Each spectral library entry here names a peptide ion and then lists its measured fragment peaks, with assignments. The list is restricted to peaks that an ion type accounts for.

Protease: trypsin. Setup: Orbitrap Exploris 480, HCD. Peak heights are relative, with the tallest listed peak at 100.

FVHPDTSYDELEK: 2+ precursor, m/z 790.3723
110.0719 59 imm. H
120.0813 6 imm. F
129.1032 18 y1-H2O
130.0872 6 y1-NH3
147.1134 13 y1
219.1513 6 a2
235.1204 5 internal HP
237.1370 4 internal VH
258.1470 5 y2-H2O
276.1581 6 y2
366.1931 12 b3-H2O
384.2051 73 b3
389.2431 4 y3
518.2837 8 y4
598.7750 8 y10²⁺
633.3160 4 y5
658.2998 19 y11-H2O²⁺
667.2999 47 y11²⁺
679.2643 4 internal PDTSYD
984.4610 7 y8
1062.4625 8 b9
1099.4990 8 y9
1178.5382 5 y10-H2O
1191.5034 10 b10
1196.5398 100 y10
1304.5842 5 b11
1333.5969 6 y11
Assignment confidence: 99%

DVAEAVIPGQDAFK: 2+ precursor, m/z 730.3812
101.0715 6 imm. Q
120.0815 5 imm. F
129.1028 9 y1-H2O
187.1087 18 a2
215.1033 19 b2
272.1258 16 internal AEA
286.1410 13 b3
371.1957 7 internal VAEA
398.1685 6 internal PGQD
415.1840 12 b4
468.2119 5 b5-H2O
469.2077 5 internal PGQDA
486.2222 25 b5
585.2921 14 b6
665.3309 5 y6
721.3669 14 precursor-H2O²⁺
744.3715 6 y7-H2O
762.3824 100 y7
875.4686 30 y8
974.5352 16 y9
1045.5698 16 y10
1174.6240 6 y11
Assignment confidence: 99%

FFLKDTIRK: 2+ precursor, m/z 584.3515
120.0813 54 imm. F
129.1031 89 y1-H2O
130.0875 14 y1-NH3
147.1140 32 y1
267.1499 34 a2
295.1448 35 b2
437.2794 13 y7²⁺
510.8153 20 y8²⁺
632.3745 42 y5
634.3321 15 b5-NH3
735.3813 100 b6-NH3
760.4738 39 y6
873.5587 25 y7
Assignment confidence: 99%

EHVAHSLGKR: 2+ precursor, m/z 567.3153
110.0720 21 imm. H
175.1210 28 y1
249.0992 36 b2-H2O
267.1099 50 b2
366.1806 37 b3
502.7915 20 y9²⁺
558.3125 100 precursor-H2O²⁺
560.3489 17 y5
697.4095 45 y6
768.4536 78 y7
867.5195 41 y8
Assignment confidence: 99%

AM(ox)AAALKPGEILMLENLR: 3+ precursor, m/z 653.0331
104.0538 9 imm. M
143.0819 6 internal AA
155.0824 23 b2-CH4SO
175.1203 9 y1
214.1200 33 internal AAA
219.0809 49 b2
242.1878 18 internal LK
256.1653 7 internal AAL
284.1256 9 internal PGE
290.1178 23 b3
327.2056 12 internal AAAL
361.1566 12 b4
402.2498 9 y3
531.2896 31 y4
631.6976 11 precursor-CH4SO³⁺
632.0310 22 precursor-CH4SO³⁺ 13C
642.8573 14 y11²⁺
644.3765 45 y5
706.9021 15 y12²⁺
775.4181 55 y6
798.9658 11 y14²⁺
870.0081 36 y16²⁺
888.5044 31 y7
1069.5750 8 b11
1187.6543 7 y10
1284.7041 100 y11
Assignment confidence: 99%